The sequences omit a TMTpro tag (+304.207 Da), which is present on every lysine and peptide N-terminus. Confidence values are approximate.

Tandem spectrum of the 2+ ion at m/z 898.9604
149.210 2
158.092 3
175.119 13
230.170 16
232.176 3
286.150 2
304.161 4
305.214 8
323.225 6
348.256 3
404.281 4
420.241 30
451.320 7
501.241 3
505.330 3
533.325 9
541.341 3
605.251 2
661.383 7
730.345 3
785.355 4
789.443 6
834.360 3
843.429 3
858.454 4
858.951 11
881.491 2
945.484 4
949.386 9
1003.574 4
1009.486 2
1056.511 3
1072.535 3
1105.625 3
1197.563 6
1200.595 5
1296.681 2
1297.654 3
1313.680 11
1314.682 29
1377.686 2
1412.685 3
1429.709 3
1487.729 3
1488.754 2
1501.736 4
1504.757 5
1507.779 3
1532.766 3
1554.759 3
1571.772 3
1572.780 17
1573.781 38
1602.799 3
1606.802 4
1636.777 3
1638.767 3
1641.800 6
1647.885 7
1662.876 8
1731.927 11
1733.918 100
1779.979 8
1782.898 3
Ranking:
1) DIQQTLTQNM(ox)ER - confident, 99%
Mods: oxidation on M10
Molecular formula: C67[13C]7H126N20[15N]2O27S
Calculated monoisotopic mass: 1795.9059 Da
Cleavages seen: 7 of 11
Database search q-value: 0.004
Protein: Exportin-5 (Xpo5, Q924C1)
Location: 177-188
Organism: Mus musculus
Fragment assignments:
mz,ion
158.092,y1-NH3
175.119,y1
286.150,y2-H2O
304.161,y2
305.214,cleaved tag
420.241,b1
501.241,y4-CH4SO
505.330,a2
533.325,b2
661.383,b3
730.345,y6-CH4SO
789.443,b4
843.429,y7-CH4SO
1003.574,b6
1072.535,y9-CH4SO
1200.595,y10-CH4SO
1313.680,y11-CH4SO
1377.686,y11

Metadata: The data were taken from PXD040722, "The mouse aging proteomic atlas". The sample comes from Mus musculus. Protease for the digest: trypsin. The measurements were made on Orbitrap Fusion Lumos.